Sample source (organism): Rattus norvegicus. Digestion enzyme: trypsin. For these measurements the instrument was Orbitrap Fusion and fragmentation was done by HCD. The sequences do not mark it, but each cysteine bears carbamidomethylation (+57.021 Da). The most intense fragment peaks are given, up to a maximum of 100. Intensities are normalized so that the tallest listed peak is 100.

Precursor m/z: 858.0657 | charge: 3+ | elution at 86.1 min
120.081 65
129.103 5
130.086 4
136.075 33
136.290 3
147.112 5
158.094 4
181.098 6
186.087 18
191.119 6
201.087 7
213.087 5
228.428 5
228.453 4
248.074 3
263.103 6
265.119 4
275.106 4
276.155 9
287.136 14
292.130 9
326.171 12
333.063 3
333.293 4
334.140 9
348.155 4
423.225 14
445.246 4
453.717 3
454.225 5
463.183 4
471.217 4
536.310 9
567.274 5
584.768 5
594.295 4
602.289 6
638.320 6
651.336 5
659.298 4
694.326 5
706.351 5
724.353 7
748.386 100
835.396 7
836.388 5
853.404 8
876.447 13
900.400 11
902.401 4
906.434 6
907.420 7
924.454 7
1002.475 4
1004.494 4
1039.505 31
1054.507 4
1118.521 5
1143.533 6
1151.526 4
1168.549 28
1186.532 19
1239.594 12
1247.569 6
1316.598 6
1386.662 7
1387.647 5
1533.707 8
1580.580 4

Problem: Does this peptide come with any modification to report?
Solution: No reportable modification.

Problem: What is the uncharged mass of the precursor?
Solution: Evaluating 3 × (m/z − 1.00728) gives 2571.175 Da.

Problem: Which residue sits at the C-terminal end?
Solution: Residue: lysine (K).

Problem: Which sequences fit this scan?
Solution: ANTPSGPVEAFDFAEYQPDLFEK
Assignment confidence: 0.99

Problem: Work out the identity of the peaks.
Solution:
  147.112 y1 +K
  276.155 y2 +E
  423.225 y3 +F
  536.310 y4 +L
  651.336 y5 +D
  326.171 y5++
  748.386 y6 +P
  876.447 y7 +Q
  1039.505 y8 +Y
  1168.549 y9 +E
  1239.594 y10 +A
  1386.662 y11 +F
  1143.533 y20++
  186.087 b2 +AN
  287.136 b3 +T
  471.217 b5 +PS
  724.353 b8 +GPV
  853.404 b9 +E
  924.454 b10 +A
  1186.532 b12 +FD
  1533.707 b15 +FAE
  129.103 y1-H2O
  130.086 y1-NH3
  1151.526 y9-NH3
  706.351 b8-H2O
  835.396 b9-H2O
  836.388 b9-NH3
  906.434 b10-H2O
  907.420 b10-NH3
  1316.598 b13-NH3
  158.094 a2
  201.087 int EA
  213.087 int PD
  263.103 int FD
  292.130 int YQ
  334.140 int AFD
  348.155 int EAF
  463.183 int EAFD
  567.274 int PSGPVE
  120.081 imm(F)
  136.075 imm(Y)

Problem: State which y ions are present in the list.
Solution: y1, y2, y3, y4, y5, y6, y7, y8, y9, y10, y11 and y20.

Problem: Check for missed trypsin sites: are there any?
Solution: No.

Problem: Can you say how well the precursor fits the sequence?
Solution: m/z (calc) = 858.0675; error = -2.1 ppm.